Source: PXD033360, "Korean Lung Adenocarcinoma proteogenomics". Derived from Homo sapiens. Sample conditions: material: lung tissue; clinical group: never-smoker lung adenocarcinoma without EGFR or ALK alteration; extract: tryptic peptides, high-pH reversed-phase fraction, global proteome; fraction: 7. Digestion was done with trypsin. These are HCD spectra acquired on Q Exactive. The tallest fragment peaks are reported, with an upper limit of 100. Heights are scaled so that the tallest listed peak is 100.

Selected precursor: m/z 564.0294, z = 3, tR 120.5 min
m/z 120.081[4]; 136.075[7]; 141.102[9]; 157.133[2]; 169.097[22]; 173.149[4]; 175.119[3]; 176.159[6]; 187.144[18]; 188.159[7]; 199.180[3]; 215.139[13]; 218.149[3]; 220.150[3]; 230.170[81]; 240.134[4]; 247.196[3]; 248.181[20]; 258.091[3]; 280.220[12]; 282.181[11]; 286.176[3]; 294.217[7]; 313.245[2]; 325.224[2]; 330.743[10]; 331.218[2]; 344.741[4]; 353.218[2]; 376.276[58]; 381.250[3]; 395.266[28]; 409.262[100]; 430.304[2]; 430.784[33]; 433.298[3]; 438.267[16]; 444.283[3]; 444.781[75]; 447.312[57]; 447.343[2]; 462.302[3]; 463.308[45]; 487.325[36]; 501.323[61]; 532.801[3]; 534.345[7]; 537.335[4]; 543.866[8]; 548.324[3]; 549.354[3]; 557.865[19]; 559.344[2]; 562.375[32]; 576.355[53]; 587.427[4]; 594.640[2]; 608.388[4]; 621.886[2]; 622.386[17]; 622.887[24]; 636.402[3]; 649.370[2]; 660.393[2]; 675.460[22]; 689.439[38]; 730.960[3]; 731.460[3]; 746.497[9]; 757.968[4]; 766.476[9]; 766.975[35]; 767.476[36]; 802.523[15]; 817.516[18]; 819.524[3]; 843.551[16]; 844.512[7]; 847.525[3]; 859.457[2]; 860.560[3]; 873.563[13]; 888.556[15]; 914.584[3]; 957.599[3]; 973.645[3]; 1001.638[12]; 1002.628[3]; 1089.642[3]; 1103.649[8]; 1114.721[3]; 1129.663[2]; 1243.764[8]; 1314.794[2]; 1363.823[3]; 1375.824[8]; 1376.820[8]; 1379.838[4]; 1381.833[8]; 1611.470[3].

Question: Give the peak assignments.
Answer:
mz,ion
376.276,y1 +K[TMT6plex]
447.312,y2 +A
576.355,y3 +E
689.439,y4 +L
802.523,y5 +L
873.563,y6 +A
1103.649,y8 +TE
587.427,b1 +[TMT6plex]-K[TMT6plex]
294.217,b1(2+)
344.741,b2(2+) +T
817.516,b3 +E
409.262,b3(2+)
888.556,b4 +A
444.781,b4(2+)
1001.638,b5 +L
501.323,b5(2+)
1114.721,b6 +L
557.865,b6(2+)
1243.764,b7 +E
622.386,b7(2+)
1314.794,b8 +A
549.354,b6-17(2+)
860.560,a4
973.645,a5
230.170,cleaved tag
622.887,b7(2+) 13C

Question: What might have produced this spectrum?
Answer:
#1 [TMT6plex]-K[TMT6plex]TEALLEAK[TMT6plex] - 99%

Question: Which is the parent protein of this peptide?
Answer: Golgin subfamily A member 4 (GOLGA4, Q13439), residues 1223 to 1231.

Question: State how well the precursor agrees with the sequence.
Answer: The calculated m/z is 564.0288, so the error is +1.1 ppm.

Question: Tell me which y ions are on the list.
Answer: y1, y2, y3, y4, y5, y6 and y8.

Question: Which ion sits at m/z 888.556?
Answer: The annotation at m/z 888.556 is b4, which stands for the first 4 residues (KTEA), charge 1+.